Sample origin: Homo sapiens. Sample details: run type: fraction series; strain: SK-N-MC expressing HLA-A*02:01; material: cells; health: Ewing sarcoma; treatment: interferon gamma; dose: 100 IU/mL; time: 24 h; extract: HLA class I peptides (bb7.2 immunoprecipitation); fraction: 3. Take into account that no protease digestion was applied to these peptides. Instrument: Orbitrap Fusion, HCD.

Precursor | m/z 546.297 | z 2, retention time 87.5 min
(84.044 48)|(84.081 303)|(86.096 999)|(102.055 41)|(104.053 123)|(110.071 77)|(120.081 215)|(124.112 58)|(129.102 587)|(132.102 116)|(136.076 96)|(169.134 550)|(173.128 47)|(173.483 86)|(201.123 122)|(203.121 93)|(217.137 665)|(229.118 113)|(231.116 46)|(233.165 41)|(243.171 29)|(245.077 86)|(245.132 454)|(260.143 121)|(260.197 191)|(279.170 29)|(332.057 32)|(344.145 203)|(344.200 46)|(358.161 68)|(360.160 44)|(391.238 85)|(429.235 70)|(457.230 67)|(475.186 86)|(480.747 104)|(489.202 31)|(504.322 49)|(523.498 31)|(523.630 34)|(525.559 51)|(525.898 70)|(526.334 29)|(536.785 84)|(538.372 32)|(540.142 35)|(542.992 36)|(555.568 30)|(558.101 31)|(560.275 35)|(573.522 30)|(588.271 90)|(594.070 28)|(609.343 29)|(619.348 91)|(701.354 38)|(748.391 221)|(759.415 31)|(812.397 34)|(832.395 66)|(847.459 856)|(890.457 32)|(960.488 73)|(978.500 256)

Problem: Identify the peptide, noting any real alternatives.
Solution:
* IMVEDIMKL: near certain

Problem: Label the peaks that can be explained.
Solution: 84.044 is Imm-E-H2O, 84.081 is Imm-K-NH3, 86.096 is Imm-L/I, 102.055 is Imm-E, 104.053 is Imm-M, 132.102 is y1, 201.123 is internal VE-CO, 203.121 is internal MV-CO, 217.137 is a2, 229.118 is internal VE, 231.116 is internal MV, 243.171 is y2-NH3, 245.077 is internal ED, 245.132 is b2, 260.143 is internal MK, 260.197 is y2, 344.145 is internal VED, 344.200 is b3, 358.161 is internal EDI, 360.160 is internal MVE, 391.238 is y3, 457.230 is internal VEDI, 475.186 is internal MVED, 480.747 is b8++, 489.202 is internal EDIM, 504.322 is y4, 560.275 is a5, 588.271 is b5, 619.348 is y5, 701.354 is b6, 748.391 is y6, 832.395 is b7, 847.459 is y7, 960.488 is b8, 978.500 is y8